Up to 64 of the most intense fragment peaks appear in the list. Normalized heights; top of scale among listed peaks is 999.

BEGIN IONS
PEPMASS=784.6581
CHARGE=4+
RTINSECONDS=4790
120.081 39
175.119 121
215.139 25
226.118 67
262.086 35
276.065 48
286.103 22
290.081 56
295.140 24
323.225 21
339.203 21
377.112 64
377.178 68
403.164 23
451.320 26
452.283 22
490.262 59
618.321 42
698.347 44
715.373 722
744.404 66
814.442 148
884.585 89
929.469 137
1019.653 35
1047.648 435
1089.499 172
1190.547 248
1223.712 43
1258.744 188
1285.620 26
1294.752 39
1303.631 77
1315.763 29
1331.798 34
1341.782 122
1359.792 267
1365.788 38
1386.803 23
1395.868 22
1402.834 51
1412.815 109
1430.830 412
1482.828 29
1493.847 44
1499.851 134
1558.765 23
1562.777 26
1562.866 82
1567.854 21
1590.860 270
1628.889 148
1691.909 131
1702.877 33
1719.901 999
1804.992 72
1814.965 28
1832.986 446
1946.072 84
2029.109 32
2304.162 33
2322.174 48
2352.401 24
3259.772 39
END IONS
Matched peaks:
175.119 → y1+ +R
377.178 → y3+ +SD
490.262 → y4+ +I
618.321 → y5+ +Q
715.373 → y6+ +P
814.442 → y7+ +V
929.469 → y8+ +D
1089.499 → y9+ +C(cam)
1190.547 → y10+ +T
1303.631 → y11+ +L
452.283 → b1+ +(tmtpro)-F
884.585 → b2+ +K(tmtpro)
1047.648 → b3+ +Y
1258.744 → b5+ +PN
1359.792 → b6+ +T
1430.830 → b7+ +A
1590.860 → b8+ +C(cam)
1719.901 → b9+ +E
1832.986 → b10+ +L
1946.072 → b11+ +L
2322.174 → b14+ +TC(cam)D
698.347 → y6-NH3+
1285.620 → y11-H2O+
1341.782 → b6-H2O+
1412.815 → b7-H2O+
1702.877 → b9-NH3+
1814.965 → b10-H2O+
2029.109 → b12-H2O+
2304.162 → b14-H2O+
1019.653 → a3+
1331.798 → a6+
1402.834 → a7+
1562.866 → a8+
1691.909 → a9+
1804.992 → a10+
215.139 → int(LT)
226.118 → int(PQ)
262.086 → int(TC(cam))
276.065 → int(C(cam)D)
290.081 → int(C(cam)E)
339.203 → int(PQI)
377.112 → int(TC(cam)D)
403.164 → int(C(cam)EL)
120.081 → immonium F
Candidate: (tmtpro)-FK(tmtpro)YPNTAC(cam)ELLTC(cam)DVPQISDR (0.99)
Calculated mass: 3134.6026 Da
Error: +0.2 ppm
Matched intensity: 88%
Bonds covered: 18 of 20
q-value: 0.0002
Observed mass: 3134.603 Da
Residues whose order the peaks leave open: P4-N5, S19-D20

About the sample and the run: Sample source (organism): Rattus norvegicus. Digestion protease: trypsin. Tandem mass spectra were obtained on Q Exactive HF.